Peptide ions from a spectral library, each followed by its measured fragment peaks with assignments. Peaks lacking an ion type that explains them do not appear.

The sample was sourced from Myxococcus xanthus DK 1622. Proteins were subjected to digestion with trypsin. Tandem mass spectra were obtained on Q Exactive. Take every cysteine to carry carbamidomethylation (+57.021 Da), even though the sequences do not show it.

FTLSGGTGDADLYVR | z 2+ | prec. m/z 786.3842
120.081	451	imm(F)
136.076	28	imm(Y)
145.061	28	int SG
158.093	12	y(1)-NH3
159.077	14	int GT
173.128	103	int LS-CO
175.119	235	y(1)
183.113	16	int LS-H2O
187.144	149	int TL-CO
197.129	29	int TL-H2O
201.123	219	int LS
202.082	42	int SGG
215.139	92	int TL
216.098	13	int GGT
221.129	499	a(2)
231.113	646	b(2)-H2O
240.134	45	int LSG-H2O
249.123	479	b(2)
257.160	14	y(2)-NH3
258.145	14	int LSG
274.187	88	y(2)
284.161	38	int TLS-H2O
302.171	63	int TLS
303.130	39	int SGGT
315.166	13	int LSGG
344.197	340	b(3)-H2O
362.208	35	b(3)
431.229	40	b(4)-H2O
437.252	125	y(3)
449.241	61	b(4)
488.250	15	b(5)-H2O
496.242	16	y(9)-H2O 2+
524.757	44	y(10)-H2O 2+
545.271	15	b(6)-H2O
550.334	409	y(4)
553.266	52	y(11)-H2O 2+
596.782	85	y(12)-H2O 2+
605.790	41	y(12) 2+
646.324	15	b(7)-H2O
653.332	48	y(13)-H2O 2+
662.328	43	y(13) 2+
665.362	99	y(5)
703.850	14	y(14)-H2O 2+
736.399	377	y(6)
851.423	125	y(7)
908.446	445	y(8)
1009.494	223	y(9)
1066.515	335	y(10)
1105.525	76	y(11)-H2O
1123.537	881	y(11)
1192.560	114	y(12)-H2O
1210.569	999	y(12)
1305.645	31	y(13)-H2O
1323.654	266	y(13)
1424.691	12	y(14)
Probability: 90%

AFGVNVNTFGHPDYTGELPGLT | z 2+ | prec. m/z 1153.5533
171.113	56	int GL
183.149	15	int LP-CO
191.118	70	a(2)
205.097	17	int FG
211.143	18	int LP
214.119	31	int VN
215.139	18	y(2)-H2O
219.114	79	b(2)
233.150	126	y(2)
268.165	673	int LPG
271.140	42	int GVN
272.160	47	y(3)-H2O
276.134	164	b(3)
290.171	19	y(3)
300.156	17	int GEL
347.208	98	a(4)
369.213	126	y(4)-H2O
370.211	34	int GVNV
375.203	35	b(4)
381.251	19	int LPGL
387.224	999	y(4)
472.222	50	b(5)-NH3
500.308	111	y(5)
571.289	40	b(6)-NH3
588.315	51	b(6)
663.266	31	int PDYTGE
903.910	18	b(17) 2+
1037.498	15	b(20) 2+
1116.566	71	a(11)
1127.530	31	b(11)-NH3
1144.557	213	b(11)
1162.562	18	y(11)
1356.637	46	b(13)
1503.705	19	y(14)
1519.701	33	b(14)
1778.826	30	a(17)
1806.807	209	b(17)
1891.907	107	a(18)
1902.882	57	b(18)-NH3
1919.906	330	b(18)
Probability: 99%

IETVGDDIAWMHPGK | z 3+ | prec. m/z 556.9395
129.102	252	y(1)-H2O
130.086	67	y(1)-NH3
147.113	124	y(1)
155.081	47	int PG
157.097	116	int VG
157.133	51	int IA-CO
159.092	270	imm(W)
173.055	36	int GD
173.128	999	int TV-CO
183.112	55	int TV-H2O
185.128	45	int IA
201.123	361	int TV
204.135	155	y(2)
213.087	138	int ET-H2O
215.139	941	a(2)
229.117	47	int DI
231.097	66	int ET
235.120	137	int HP
241.111	42	int MH-CO
243.134	625	b(2)
258.123	45	int AW
269.106	43	int MH
272.123	48	int VGD
283.176	63	y(3)-H2O
288.083	239	int GDD
300.154	55	int DIA
301.187	959	y(3)
326.171	148	b(3)-H2O
344.181	124	b(3)
369.670	41	y(6)-NH3 2+
373.171	115	int TVGD
378.185	38	y(6) 2+
387.151	128	int VGDD
401.164	44	int GDDI
420.235	204	y(4)-H2O
425.238	54	b(4)-H2O
438.246	258	y(4)
455.184	238	int WMH
526.222	183	int AWMH
569.286	257	y(5)
613.784	70	y(11) 2+
712.316	104	b(7)-H2O
730.322	84	b(7)
755.363	394	y(6)
826.403	522	y(7)
939.484	86	y(8)
1054.512	113	y(9)
1226.564	320	y(11)
Probability: 99%

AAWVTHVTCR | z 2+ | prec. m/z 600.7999
110.072	275	imm(H)
112.087	47	imm(R-NH3)
115.087	111	a(2)
133.042	13	imm(C(cam))
143.082	91	b(2)
158.092	45	y(1)-NH3
159.092	999	imm(W)
173.128	20	int VT-CO
175.119	191	y(1)
183.113	13	int VT-H2O
201.123	56	int VT
209.140	205	int HV-CO
237.135	137	int HV
239.115	65	int TH
258.125	76	int AW
258.160	123	int WV-CO
286.153	42	int WV
318.123	15	y(2)-NH3
329.161	340	b(3)
336.665	130	y(5) 2+
338.182	78	int VTH
387.190	164	y(6) 2+
428.228	35	b(4)
436.196	157	y(3)
436.724	68	y(7) 2+
521.251	54	y(8)-NH3 2+
529.763	127	y(8) 2+
535.265	176	y(4)
565.286	38	y(9) 2+
666.336	13	b(6)
672.323	267	y(5)
755.364	13	y(6)-H2O
756.342	16	y(6)-NH3
773.372	600	y(6)
872.440	239	y(7)
1058.516	47	y(8)
Probability: 99%